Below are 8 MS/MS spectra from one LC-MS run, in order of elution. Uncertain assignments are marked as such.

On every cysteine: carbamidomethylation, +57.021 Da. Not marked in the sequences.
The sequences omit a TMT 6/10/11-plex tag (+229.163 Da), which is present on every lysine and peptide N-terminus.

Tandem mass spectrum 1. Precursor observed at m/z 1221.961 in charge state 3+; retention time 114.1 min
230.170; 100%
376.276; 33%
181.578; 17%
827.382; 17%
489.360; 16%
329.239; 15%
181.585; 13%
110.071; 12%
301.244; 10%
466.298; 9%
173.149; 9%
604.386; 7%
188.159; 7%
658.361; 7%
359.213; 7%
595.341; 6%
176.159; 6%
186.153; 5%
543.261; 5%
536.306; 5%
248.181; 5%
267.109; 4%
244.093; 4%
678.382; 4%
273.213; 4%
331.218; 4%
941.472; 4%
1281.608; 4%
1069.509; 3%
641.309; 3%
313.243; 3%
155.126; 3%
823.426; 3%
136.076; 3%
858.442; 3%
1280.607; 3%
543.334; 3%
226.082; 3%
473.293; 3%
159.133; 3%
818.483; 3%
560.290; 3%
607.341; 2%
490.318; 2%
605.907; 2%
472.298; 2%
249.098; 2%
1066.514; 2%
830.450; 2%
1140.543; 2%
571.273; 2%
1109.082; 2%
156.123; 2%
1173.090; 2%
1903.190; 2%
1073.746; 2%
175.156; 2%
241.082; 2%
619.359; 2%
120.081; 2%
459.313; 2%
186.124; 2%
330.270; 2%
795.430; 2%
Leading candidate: VHENNENVDILENEVKDNVT(ph)VDDIK as its M+2 isotope (very likely, 90%)
Formula: C145[13C]12H257N37[15N]3O57P; Intensity explained: 53%; Bond coverage: 10 of 24; Species: Plasmodium falciparum; Precursor neutral mass: 3662.861 Da (M+2 peak); Stretches of unproven order: E6-N7, V8-D9, I10-T20, V21-D22
Marked peaks: Imm-H = 110.071; cleaved tag = 230.170; a1 = 301.244; b1 = 329.239; y1 = 376.276; b2 = 466.298; y2 = 489.360; b3 = 595.341; y3 = 604.386; a5 = 795.430; y5 = 818.483; b5 = 823.426; b7 = 1066.514; b9 = 1280.607; b9 isotope = 1281.608

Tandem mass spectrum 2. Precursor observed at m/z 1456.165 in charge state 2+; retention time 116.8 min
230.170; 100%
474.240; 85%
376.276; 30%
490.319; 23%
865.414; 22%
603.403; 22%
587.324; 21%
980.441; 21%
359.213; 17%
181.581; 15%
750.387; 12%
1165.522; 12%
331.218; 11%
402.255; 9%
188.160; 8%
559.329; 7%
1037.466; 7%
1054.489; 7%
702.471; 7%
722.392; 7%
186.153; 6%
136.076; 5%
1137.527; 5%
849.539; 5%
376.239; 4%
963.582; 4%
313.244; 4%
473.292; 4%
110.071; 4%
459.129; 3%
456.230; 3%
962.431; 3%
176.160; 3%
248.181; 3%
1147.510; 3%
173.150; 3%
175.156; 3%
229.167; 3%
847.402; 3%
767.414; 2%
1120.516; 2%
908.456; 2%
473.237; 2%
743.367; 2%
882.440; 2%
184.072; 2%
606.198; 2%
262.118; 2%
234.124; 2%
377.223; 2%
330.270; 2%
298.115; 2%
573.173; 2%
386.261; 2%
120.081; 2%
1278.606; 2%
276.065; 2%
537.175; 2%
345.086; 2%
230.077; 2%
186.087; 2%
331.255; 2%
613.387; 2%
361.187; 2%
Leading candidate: EDLYDN(deam)GQINNS(ph)CDNFVLNK (very likely, 90%)
Formula: C115[13C]8H190N29[15N]2O46PS; Intensity explained: 81%; Bond coverage: 15 of 19; Species: Plasmodium falciparum; Precursor neutral mass: 2910.315 Da; Stretches of unproven order: N10-D14
Marked peaks: Imm-F = 120.081; Imm-Y = 136.076; int. GQ = 186.087; int. DN = 230.077; cleaved tag = 230.170; int. NF-CO = 234.124; int. NF = 262.118; int. CD = 276.065; a1 = 331.218; b1 = 359.213; int. NFV = 361.187; y1 = 376.276; b2-H2O = 456.230; y2-NH3 = 473.292; b2 = 474.240; y2 = 490.319; int. CDNF = 537.175; a3 = 559.329; b3 = 587.324; y3 = 603.403; y4 = 702.471; a4 = 722.392; b4 = 750.387; b5-H2O = 847.402; y5 = 849.539; b5 = 865.414; b6-H2O = 962.431; y6 = 963.582; b6 = 980.441; b7 = 1037.466; a8 = 1137.527; b8-H2O = 1147.510; b8 = 1165.522; b9 = 1278.606

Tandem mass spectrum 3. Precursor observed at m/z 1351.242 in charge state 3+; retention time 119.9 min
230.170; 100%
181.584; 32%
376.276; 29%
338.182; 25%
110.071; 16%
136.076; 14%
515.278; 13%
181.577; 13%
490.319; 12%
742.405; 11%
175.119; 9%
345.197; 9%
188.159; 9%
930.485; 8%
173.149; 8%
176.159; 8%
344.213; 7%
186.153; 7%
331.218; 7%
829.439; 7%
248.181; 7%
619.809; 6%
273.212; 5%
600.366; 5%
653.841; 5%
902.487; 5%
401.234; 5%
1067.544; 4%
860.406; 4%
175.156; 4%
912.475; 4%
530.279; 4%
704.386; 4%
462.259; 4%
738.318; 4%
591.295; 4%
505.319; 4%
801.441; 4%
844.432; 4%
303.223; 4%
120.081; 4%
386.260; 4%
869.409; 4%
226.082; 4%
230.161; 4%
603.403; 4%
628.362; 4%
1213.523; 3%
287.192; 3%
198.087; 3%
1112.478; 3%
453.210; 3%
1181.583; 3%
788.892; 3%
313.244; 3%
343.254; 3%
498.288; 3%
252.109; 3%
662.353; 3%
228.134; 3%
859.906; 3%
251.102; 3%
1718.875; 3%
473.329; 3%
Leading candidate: GNNINSTHNGLQNLTGS(ph)S(ph)SSSS(ph)LVTSGVMGNNDYR (long shot, 10%); else GNNINSTHNGLQNLTGS(ph)S(ph)SSS(ph)SLVTSGVMGNNDYR (long shot, 10%); else GNNINSTHNGLQNLTGS(ph)S(ph)SS(ph)SSLVTSGVMGNNDYR (long shot, 10%); else GNNINSTHNGLQNLTGS(ph)S(ph)S(ph)SSSLVTSGVMGNNDYR (long shot, 5%)
Precursor neutral mass: 4050.704 Da
Marked peaks, taking the likeliest candidate: Imm-H = 110.071; Imm-Y = 136.076; y1 = 175.119; cleaved tag = 230.170; b1 = 287.192; y2 = 338.182; b2 = 401.234; y3 = 453.210; b3 = 515.278; b9 2+ = 591.295; a4 = 600.366; b10 2+ = 619.809; b4 = 628.362; y6 = 738.318; b5 = 742.405; b13-NH3 2+ = 788.892; a6 = 801.441; b6 = 829.439; a7 = 902.487; b7-H2O = 912.475; b7 = 930.485; b8 = 1067.544; y10 = 1112.478; b9 = 1181.583; y11 = 1213.523

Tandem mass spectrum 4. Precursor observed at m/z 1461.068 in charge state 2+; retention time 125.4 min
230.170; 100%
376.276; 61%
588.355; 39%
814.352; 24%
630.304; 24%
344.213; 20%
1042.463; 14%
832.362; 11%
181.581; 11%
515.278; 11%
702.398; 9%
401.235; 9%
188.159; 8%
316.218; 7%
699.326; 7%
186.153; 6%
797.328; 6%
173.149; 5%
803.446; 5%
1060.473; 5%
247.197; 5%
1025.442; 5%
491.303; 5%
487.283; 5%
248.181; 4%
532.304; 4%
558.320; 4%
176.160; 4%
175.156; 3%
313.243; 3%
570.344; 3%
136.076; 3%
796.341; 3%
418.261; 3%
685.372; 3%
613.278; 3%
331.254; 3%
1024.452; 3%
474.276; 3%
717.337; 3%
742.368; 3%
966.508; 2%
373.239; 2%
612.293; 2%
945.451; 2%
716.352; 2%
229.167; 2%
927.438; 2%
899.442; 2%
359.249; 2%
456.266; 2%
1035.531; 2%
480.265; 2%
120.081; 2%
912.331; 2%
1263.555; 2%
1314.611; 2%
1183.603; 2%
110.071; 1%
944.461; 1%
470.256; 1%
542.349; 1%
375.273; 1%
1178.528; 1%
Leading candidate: NGNDSDIDY(ph)GS(ph)NFS(ph)YTNPDK (very likely, 90%)
Formula: C109[13C]8H174N27[15N]2O52P3; Intensity explained: 79%; Bond coverage: 14 of 19; Species: Plasmodium falciparum; Precursor neutral mass: 2920.121 Da; Stretches of unproven order: Y9-S14
Marked peaks: Imm-F = 120.081; Imm-Y = 136.076; cleaved tag = 230.170; a1 = 316.218; b1 = 344.213; y1-NH3 = 359.249; a2 = 373.239; y1 = 376.276; b2 = 401.235; y2-NH3 = 474.276; a3 = 487.283; y2 = 491.303; b3 = 515.278; y3-H2O = 570.344; y3 = 588.355; b4-H2O = 612.293; b4-NH3 = 613.278; b4 = 630.304; y4-NH3 = 685.372; b5-H2O = 699.326; y4 = 702.398; b5 = 717.337; y5 = 803.446; b6-H2O = 814.352; b6 = 832.362; b7-H2O = 927.438; b7 = 945.451; y6 = 966.508; y7-H3PO4 = 1035.531; b8-H2O = 1042.463; b8 = 1060.473; y8-NH3 = 1263.555

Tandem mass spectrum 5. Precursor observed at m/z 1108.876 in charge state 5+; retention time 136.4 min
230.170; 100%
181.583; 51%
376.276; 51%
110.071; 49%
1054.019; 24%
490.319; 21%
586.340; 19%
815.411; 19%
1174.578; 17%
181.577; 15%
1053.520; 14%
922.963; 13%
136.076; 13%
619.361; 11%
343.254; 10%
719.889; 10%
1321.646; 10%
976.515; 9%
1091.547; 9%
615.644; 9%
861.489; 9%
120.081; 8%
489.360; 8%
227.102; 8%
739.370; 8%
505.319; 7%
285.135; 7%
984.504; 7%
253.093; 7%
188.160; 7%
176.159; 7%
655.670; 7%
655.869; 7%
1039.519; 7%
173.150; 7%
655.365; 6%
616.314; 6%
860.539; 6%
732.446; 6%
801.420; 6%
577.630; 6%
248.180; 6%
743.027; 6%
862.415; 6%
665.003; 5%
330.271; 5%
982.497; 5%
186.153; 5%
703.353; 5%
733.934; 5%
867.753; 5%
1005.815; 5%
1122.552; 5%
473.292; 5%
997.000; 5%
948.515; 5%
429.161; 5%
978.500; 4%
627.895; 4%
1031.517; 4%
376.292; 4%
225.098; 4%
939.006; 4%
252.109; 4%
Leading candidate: LQDNDKHEYENFNHLEDDES(ph)TYDDLSYDHFT(ph)DDELENK as its M+1 isotope (long shot, 25%); else LQDNDKHEYENFNHLEDDESTYDDLS(ph)YDHFT(ph)DDELENK as its M+1 isotope (long shot, 20%); else LQDNDKHEYENFNHLEDDEST(ph)YDDLSYDHFT(ph)DDELENK as its M+1 isotope (long shot, 15%); else LQDNDKHEYENFNHLEDDESTYDDLSY(ph)DHFT(ph)DDELENK as its M+1 isotope (long shot, 10%)
Precursor neutral mass: 5539.344 Da (M+1 peak)
Marked peaks, taking the likeliest candidate: Imm-H = 110.071; Imm-F = 120.081; Imm-Y = 136.076; int. DH-CO = 225.098; cleaved tag = 230.170; int. NH = 252.109; int. DH = 253.093; int. HF = 285.135; b1 = 343.254; y1 = 376.276; y2-NH3 = 473.292; y2 = 490.319; b10 3+ = 577.630; b3 = 586.340; b11 3+ = 615.644; y3 = 619.361; b7 2+ = 655.365; b7 2+ isotope = 655.869; b8 2+ = 719.889; y4 = 732.446; b9 2+ = 801.420; b5 = 815.411; y5 = 861.489; b11 2+ = 922.963; y6 = 976.515; b13 2+ = 1053.520; b13 2+ isotope = 1054.019; y7 = 1091.547; y8-H3PO4 = 1174.578; y9-H3PO4 = 1321.646

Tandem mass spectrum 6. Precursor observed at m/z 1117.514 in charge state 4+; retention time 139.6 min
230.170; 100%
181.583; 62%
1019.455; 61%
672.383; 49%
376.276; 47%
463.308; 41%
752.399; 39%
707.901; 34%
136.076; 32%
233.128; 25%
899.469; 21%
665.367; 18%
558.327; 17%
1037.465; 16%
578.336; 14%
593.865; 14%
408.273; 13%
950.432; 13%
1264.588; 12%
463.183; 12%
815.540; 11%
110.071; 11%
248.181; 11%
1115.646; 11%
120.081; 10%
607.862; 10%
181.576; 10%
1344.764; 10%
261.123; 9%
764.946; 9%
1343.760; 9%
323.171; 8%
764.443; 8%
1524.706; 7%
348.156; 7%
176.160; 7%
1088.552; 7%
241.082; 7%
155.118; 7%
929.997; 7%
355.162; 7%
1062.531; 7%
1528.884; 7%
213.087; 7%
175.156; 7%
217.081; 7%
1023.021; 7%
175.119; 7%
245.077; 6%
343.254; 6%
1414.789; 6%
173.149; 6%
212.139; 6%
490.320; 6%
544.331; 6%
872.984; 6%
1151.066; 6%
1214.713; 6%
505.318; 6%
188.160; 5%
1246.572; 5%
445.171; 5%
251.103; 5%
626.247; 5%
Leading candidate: LKDEGNVEALTDDGEEGS(ph)IDEADPYSDYFSSDSK as its M+2 isotope (very likely, 85%); else LKDEGNVEALTDDGEEGSIDEADPY(ph)SDYFSSDSK as its M+2 isotope (long shot, 5%)
Formula: C179[13C]12H290N40[15N]3O77P; Intensity explained: 67%; Bond coverage: 18 of 33; Species: Plasmodium falciparum; Precursor neutral mass: 4466.027 Da (M+2 peak); Stretches of unproven order: K2-D3, E4-N6, T11-D13, G14-E15, E16-D23, P24-Y25, S26-D27
Marked peaks, taking the likeliest candidate: Imm-F = 120.081; Imm-Y = 136.076; int. DP = 213.087; int. TD = 217.081; cleaved tag = 230.170; int. PY-CO = 233.128; int. DE = 245.077; int. YS = 251.103; int. PY = 261.123; b1 = 343.254; int. PYS = 348.156; y1 = 376.276; b3 2+ = 408.273; int. DPYS = 463.183; y2 = 463.308; b6 2+ = 558.327; y3 = 578.336; b7 2+ = 607.862; int. PYSDY = 626.247; y4 = 665.367; b8 2+ = 672.383; b9 2+ = 707.901; y5 = 752.399; b10 2+ = 764.443; b10 2+ isotope = 764.946; b3 = 815.540; y6 = 899.469; b13 2+ = 929.997; b15 2+ = 1023.021; y7 = 1062.531; b6 = 1115.646; b7 = 1214.713; y9-H2O = 1246.572; y9 = 1264.588; b8 = 1343.760; b8 isotope = 1344.764; b9 = 1414.789; y11 = 1524.706

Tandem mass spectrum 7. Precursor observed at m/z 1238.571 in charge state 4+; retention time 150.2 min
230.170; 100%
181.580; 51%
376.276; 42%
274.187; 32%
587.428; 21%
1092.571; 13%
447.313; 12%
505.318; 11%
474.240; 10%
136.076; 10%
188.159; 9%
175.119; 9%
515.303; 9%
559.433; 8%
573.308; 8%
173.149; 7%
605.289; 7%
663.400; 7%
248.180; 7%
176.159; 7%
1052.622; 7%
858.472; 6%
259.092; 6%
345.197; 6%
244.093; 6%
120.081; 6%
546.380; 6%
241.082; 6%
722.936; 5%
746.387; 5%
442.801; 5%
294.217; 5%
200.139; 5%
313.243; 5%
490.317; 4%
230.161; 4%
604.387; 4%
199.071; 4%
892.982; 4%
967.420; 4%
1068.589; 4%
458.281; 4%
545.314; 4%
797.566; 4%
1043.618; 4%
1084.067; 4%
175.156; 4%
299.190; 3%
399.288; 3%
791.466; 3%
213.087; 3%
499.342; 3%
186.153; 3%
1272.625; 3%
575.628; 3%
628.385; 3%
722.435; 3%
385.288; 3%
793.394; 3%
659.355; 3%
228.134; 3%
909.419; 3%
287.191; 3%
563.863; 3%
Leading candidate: KPLSIEES(ph)FENS(ph)EESEES(ph)VADIQQLEEKVDESDVR (long shot, 15%); else KPLSIEES(ph)FENSEES(ph)EES(ph)VADIQQLEEKVDESDVR (long shot, 15%); else KPLSIEES(ph)FENS(ph)EES(ph)EESVADIQQLEEKVDESDVR (long shot, 15%); else KPLSIEESFENS(ph)EES(ph)EES(ph)VADIQQLEEKVDESDVR (long shot, 10%)
Precursor neutral mass: 4950.255 Da
Marked peaks, taking the likeliest candidate: Imm-F = 120.081; y1 = 175.119; cleaved tag = 230.170; y2 = 274.187; b1 2+ = 294.217; b3 2+ = 399.288; b4 2+ = 442.801; b5 2+ = 499.342; a1 = 559.433; b6 2+ = 563.863; b1 = 587.428; y5 = 605.289; b7 2+ = 628.385; b3 = 797.566; y17-H2O 2+ = 1092.571

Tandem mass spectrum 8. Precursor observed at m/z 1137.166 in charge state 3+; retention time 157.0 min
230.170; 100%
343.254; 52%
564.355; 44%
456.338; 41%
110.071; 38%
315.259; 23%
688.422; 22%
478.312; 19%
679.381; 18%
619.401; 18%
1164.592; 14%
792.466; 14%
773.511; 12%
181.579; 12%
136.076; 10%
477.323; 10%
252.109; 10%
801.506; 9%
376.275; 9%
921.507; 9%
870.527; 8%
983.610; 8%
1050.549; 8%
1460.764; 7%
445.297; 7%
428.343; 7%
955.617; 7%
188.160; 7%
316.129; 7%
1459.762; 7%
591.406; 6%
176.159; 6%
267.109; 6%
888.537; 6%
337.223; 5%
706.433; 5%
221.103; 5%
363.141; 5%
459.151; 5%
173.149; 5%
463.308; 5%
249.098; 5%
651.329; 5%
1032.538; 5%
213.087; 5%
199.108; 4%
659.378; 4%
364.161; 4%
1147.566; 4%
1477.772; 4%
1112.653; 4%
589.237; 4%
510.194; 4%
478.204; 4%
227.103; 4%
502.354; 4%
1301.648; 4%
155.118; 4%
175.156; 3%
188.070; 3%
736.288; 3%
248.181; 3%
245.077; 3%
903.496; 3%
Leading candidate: LLYSIS(ph)LES(ph)Y(ph)DEPEHNEELDSKT (likely, 80%); else LLYS(ph)ISLES(ph)Y(ph)DEPEHNEELDSKT (long shot, 10%)
Species: Plasmodium falciparum; Precursor neutral mass: 3408.476 Da
Marked peaks, taking the likeliest candidate: Imm-H = 110.071; Imm-Y = 136.076; int. EP-CO = 199.108; int. EP = 227.103; cleaved tag = 230.170; int. DE = 245.077; int. EH-H2O = 249.098; int. HN = 252.109; int. EH = 267.109; a1 = 315.259; b1 = 343.254; int. PEH = 364.161; a2 = 428.343; int. SK = 445.297; b2 = 456.338; y2 = 477.323; int. PEHN = 478.204; int. EHNE = 510.194; y3 = 564.355; a3 = 591.406; b3 = 619.401; y9 2+ = 651.329; y4 = 679.381; b4-H2O = 688.422; b4 = 706.433; int. PEHNEE = 736.288; y5 = 792.466; b5-H2O = 801.506; b6-H3PO4 = 888.537; y6-H2O = 903.496; y6 = 921.507; y7-H2O = 1032.538; y7 = 1050.549; y8-NH3 = 1147.566; y8 = 1164.592; y9 = 1301.648

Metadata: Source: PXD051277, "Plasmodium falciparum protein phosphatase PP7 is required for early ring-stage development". The sample material stems from Plasmodium falciparum 3D7. Recorded for this sample: strain: 3D7 DiCre PP7-HA:loxP; material: schizonts (saponin-lysed parasite pellet); medium: RPMI 1640 with Albumax II in human erythrocytes; extract: SMOAC phosphopeptide enrichment, basic reversed-phase fractionation; tmt channels: vehicle (DMSO) vs rapamycin-induced PP7 disruption, 5 each; fraction: fraction 4. The digesting enzyme was trypsin. The spectra come from Orbitrap Eclipse, and fragmentation was by HCD.